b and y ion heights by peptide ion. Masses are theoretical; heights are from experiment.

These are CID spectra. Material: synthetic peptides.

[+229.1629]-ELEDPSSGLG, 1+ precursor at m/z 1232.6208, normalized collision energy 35
359.213 ... 41 "b1"
472.297 ... 68 "b2"
601.339 ... 123 "b3"
716.366 ... 999 "b4"
900.451 ... 27 "b6"
987.483 ... 27 "b7"
1044.505 ... 41 "b8"
1157.589 ... 27 "b9"

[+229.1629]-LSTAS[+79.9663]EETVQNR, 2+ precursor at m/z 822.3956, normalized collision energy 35
289.162 ... 60 "y2"
343.254 ... 450 "b1"
417.220 ... 360 "y3"
430.286 ... 250 "b2"
516.289 ... 300 "y4"
521.714 ... 10 "y8^2"
531.334 ... 260 "b3"
602.371 ... 400 "b4"
607.756 ... 10 "y10^2"
617.337 ... 839 "y5"
651.272 ... 20 "y11^2"
746.379 ... 649 "y6"
769.369 ... 80 "b5"
875.422 ... 999 "y7"
898.412 ... 60 "b6"
1027.455 ... 310 "b7"
1042.420 ... 160 "y8"
1113.457 ... 60 "y9"
1128.502 ... 40 "b8"
1214.505 ... 80 "y10"
1227.571 ... 70 "b9"
1301.537 ... 180 "y11"
1355.629 ... 90 "b10"
1469.672 ... 70 "b11"

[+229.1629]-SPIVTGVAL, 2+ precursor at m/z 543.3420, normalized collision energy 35
203.139 ... 333 "y2"
359.229 ... 83 "y4"
460.277 ... 500 "y5"
527.339 ... 167 "b3"
626.407 ... 583 "b4"
727.455 ... 167 "b5"
784.477 ... 416 "b6"
883.545 ... 999 "b7"

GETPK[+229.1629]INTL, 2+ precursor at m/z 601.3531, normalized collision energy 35
187.071 ... 30 "b2"
233.150 ... 80 "y2"
288.119 ... 70 "b3"
347.193 ... 80 "y3"
371.718 ... 10 "b5^2"
385.172 ... 20 "b4"
428.260 ... 50 "b6^2"
457.797 ... 979 "y6^2"
460.277 ... 60 "y4"
485.282 ... 190 "b7^2"
508.321 ... 889 "y7^2"
535.806 ... 999 "b8^2"
572.842 ... 60 "y8^2"
742.430 ... 130 "b5"
817.534 ... 30 "y5"
855.514 ... 350 "b6"
914.587 ... 210 "y6"
969.557 ... 190 "b7"
1015.635 ... 30 "y7"

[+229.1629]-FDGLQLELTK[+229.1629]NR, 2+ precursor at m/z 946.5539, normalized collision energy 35
377.239 ... 140 "b1"
492.266 ... 460 "b2"
549.287 ... 60 "b3"
551.843 ... 10 "y7^2"
615.872 ... 10 "y8^2"
646.420 ... 60 "y3"
662.371 ... 100 "b4"
700.925 ... 999 "y10^2"
747.467 ... 80 "y4"
758.438 ... 100 "y11^2"
790.430 ... 210 "b5"
802.477 ... 60 "b10^2"
859.498 ... 140 "b11^2"
860.552 ... 220 "y5"
903.514 ... 100 "b6"
989.594 ... 140 "y6"
1032.556 ... 170 "b7"
1102.678 ... 130 "y7"
1145.640 ... 60 "b8"
1230.737 ... 100 "y8"
1246.688 ... 30 "b9"
1343.821 ... 30 "y9"
1400.842 ... 490 "y10"
1515.869 ... 90 "y11"
1603.946 ... 20 "b10"
1717.989 ... 90 "b11"

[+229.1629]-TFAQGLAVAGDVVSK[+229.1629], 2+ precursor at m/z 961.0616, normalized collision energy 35
331.218 ... 80 "b1"
376.276 ... 230 "y1"
463.308 ... 400 "y2"
478.286 ... 180 "b2"
549.323 ... 290 "b3"
562.376 ... 180 "y3"
661.445 ... 699 "y4"
677.382 ... 380 "b4"
686.904 ... 20 "y12^2"
722.422 ... 10 "y13^2"
734.403 ... 310 "b5"
776.472 ... 120 "y5"
795.956 ... 10 "y14^2"
833.493 ... 549 "y6"
847.488 ... 579 "b6"
904.530 ... 999 "y7"
918.525 ... 689 "b7"
1003.599 ... 420 "y8"
1017.593 ... 789 "b8"
1074.636 ... 519 "y9"
1088.630 ... 390 "b9"
1145.652 ... 80 "b10"
1187.720 ... 130 "y10"
1244.741 ... 450 "y11"
1260.679 ... 589 "b11"
1359.747 ... 150 "b12"
1372.800 ... 140 "y12"
1443.837 ... 150 "y13"
1458.815 ... 220 "b13"
1545.847 ... 110 "b14"
1590.905 ... 130 "y14"

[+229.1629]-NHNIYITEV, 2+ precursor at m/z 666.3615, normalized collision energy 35
247.129 ... 10 "y2"
344.213 ... 20 "b1"
348.177 ... 92 "y3"
354.703 ... 92 "b4^2"
436.235 ... 285 "b5^2"
461.261 ... 41 "y4"
481.272 ... 20 "b2"
492.777 ... 255 "b6^2"
543.301 ... 255 "b7^2"
595.315 ... 41 "b3"
607.822 ... 999 "b8^2"
624.324 ... 92 "y5"
708.399 ... 224 "b4"
871.462 ... 163 "b5"
984.546 ... 387 "b6"
1085.594 ... 51 "b7"

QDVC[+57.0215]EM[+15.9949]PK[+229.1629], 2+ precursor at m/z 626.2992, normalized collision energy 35
244.093 ... 20 "b2"
343.161 ... 80 "b3"
376.276 ... 80 "y1"
455.222 ... 100 "y5^2"
473.328 ... 999 "y2"
503.192 ... 20 "b4"
504.756 ... 120 "y6^2"
562.270 ... 10 "y7^2"
620.364 ... 120 "y3"
749.406 ... 80 "y4"
779.270 ... 200 "b6"
909.437 ... 130 "y5"
1008.506 ... 30 "y6"

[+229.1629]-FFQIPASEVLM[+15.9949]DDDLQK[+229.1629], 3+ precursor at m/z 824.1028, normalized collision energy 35
366.726 ... 60 "y4^2"
376.276 ... 539 "y1"
377.239 ... 130 "b1"
504.334 ... 460 "y2"
524.307 ... 30 "b2"
555.271 ... 60 "y7^2"
611.813 ... 120 "y8^2"
617.418 ... 140 "y3"
652.366 ... 120 "b3"
661.347 ... 40 "y9^2"
725.868 ... 30 "y10^2"
732.445 ... 90 "y4"
765.450 ... 999 "b4"
769.385 ... 30 "y11^2"
804.903 ... 20 "y12^2"
847.472 ... 160 "y5"
853.429 ... 50 "y13^2"
862.502 ... 10 "b5"
909.971 ... 10 "y14^2"
933.540 ... 120 "b6"
962.499 ... 210 "y6"
1020.572 ... 50 "b7"
1047.535 ... 100 "y16^2"
1109.535 ... 160 "y7"
1149.614 ... 170 "b8"
1222.619 ... 80 "y8"
1248.683 ... 220 "b9"
1321.687 ... 10 "y9"
1361.767 ... 110 "b10"
1508.802 ... 30 "b11"

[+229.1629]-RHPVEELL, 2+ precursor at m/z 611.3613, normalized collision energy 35
360.229 ... 91 "b4^2"
386.271 ... 127 "b1"
424.751 ... 345 "b5^2"
489.272 ... 944 "b6^2"
523.330 ... 145 "b2"
545.814 ... 999 "b7^2"
602.340 ... 309 "y5"
699.392 ... 91 "y6"
719.451 ... 36 "b4"
836.451 ... 54 "y7"
848.494 ... 36 "b5"
977.537 ... 73 "b6"

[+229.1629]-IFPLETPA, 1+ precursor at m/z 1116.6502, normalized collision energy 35
343.254 ... 50 "b1"
490.323 ... 230 "b2"
587.375 ... 20 "b3"
627.335 ... 60 "y6"
700.460 ... 110 "b4"
774.403 ... 110 "y7"
829.502 ... 619 "b5"
930.550 ... 999 "b6"
1027.603 ... 20 "b7"

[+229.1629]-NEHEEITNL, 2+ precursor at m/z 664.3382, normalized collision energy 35
246.145 ... 20 "y2"
347.193 ... 50 "y3"
370.182 ... 20 "b4^2"
434.704 ... 200 "b5^2"
460.277 ... 20 "y4"
473.256 ... 20 "b2"
491.246 ... 280 "b6^2"
541.769 ... 160 "b7^2"
589.319 ... 180 "y5"
598.791 ... 999 "b8^2"
610.315 ... 40 "b3"
739.357 ... 60 "b4"
868.400 ... 80 "b5"
981.484 ... 210 "b6"
1082.532 ... 40 "b7"

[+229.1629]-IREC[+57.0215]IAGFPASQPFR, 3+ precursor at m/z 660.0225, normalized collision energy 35
314.703 ... 83 "b3^2"
343.254 ... 83 "b1"
353.188 ... 33 "y6^2"
394.718 ... 117 "b4^2"
401.714 ... 250 "y7^2"
419.240 ... 133 "y3"
451.260 ... 67 "b5^2"
475.248 ... 100 "y8^2"
486.779 ... 233 "b6^2"
499.355 ... 33 "b2"
515.289 ... 566 "b7^2"
547.299 ... 150 "y4"
588.823 ... 649 "b8^2"
595.819 ... 17 "y11^2"
628.398 ... 200 "b3"
634.331 ... 350 "y5"
637.350 ... 100 "b9^2"
672.868 ... 133 "b10^2"
705.368 ... 250 "y6"
716.384 ... 100 "b11^2"
780.414 ... 300 "b12^2"
802.421 ... 999 "y7"
818.407 ... 67 "y14^2"
828.940 ... 33 "b13^2"
901.513 ... 67 "b5"
902.474 ... 166 "b14^2"
949.489 ... 50 "y8"
972.550 ... 33 "b6"
1006.510 ... 166 "y9"
1029.571 ... 133 "b7"
1077.548 ... 67 "y10"
1176.640 ... 183 "b8"
1190.632 ... 17 "y11"
1350.662 ... 17 "y12"